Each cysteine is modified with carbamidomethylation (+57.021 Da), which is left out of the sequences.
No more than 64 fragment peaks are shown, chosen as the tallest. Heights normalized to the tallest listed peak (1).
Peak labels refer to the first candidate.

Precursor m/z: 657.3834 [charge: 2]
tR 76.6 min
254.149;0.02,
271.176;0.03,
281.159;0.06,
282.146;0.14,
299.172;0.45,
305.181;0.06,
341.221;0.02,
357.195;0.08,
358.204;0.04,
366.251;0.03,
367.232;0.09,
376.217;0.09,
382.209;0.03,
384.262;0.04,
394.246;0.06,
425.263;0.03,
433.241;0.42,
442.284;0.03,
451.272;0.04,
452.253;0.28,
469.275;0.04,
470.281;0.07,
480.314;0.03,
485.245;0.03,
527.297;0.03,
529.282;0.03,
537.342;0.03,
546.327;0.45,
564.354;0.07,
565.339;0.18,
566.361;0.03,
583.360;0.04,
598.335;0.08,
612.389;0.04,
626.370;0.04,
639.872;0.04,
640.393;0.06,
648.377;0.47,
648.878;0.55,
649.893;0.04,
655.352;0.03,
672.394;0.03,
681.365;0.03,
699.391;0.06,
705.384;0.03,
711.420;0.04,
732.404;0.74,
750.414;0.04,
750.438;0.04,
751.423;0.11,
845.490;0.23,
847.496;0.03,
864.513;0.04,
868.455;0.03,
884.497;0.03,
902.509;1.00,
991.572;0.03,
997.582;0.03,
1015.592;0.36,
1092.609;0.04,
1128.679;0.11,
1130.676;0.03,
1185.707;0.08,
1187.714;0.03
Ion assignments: 305.181 = y3 | 376.217 = y4 | 433.241 = y5 | 546.327 = y6 | 732.404 = y7 | 845.490 = y8 | 902.509 = y9 | 1015.592 = y10 | 1128.679 = y11 | 1185.707 = y12 | 299.172 = b3 | 469.275 = b5 | 358.204 = y4-H2O | 884.497 = y9-H2O | 997.582 = y10-H2O | 281.159 = b3-H2O | 282.146 = b3-NH3 | 394.246 = b4-H2O | 451.272 = b5-H2O | 452.253 = b5-NH3 | 564.354 = b6-H2O | 565.339 = b6-NH3 | 750.438 = b7-H2O | 991.572 = b10-H2O | 1092.609 = b11-H2O | 271.176 = a3 | 648.377 = precursor-H2O^2 | 341.221 = GLIG internal | 357.195 = GLW internal | 648.878 = precursor-H2O^2 M+1
Call: QGLIGLWIGATGK
Confidence: very strong, 99%
Modifications: none; Calculated monoisotopic mass: 1312.7503 Da; Precursor mass error: +1.5 ppm; Matched intensity: 82%; Backbone bonds with an ion: 10 of 12

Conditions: Sample: Adineta vaga. Sample conditions: material: whole animal soluble protein extract. The proteins had been digested by trypsin. These spectra were measured on timsTOF Pro.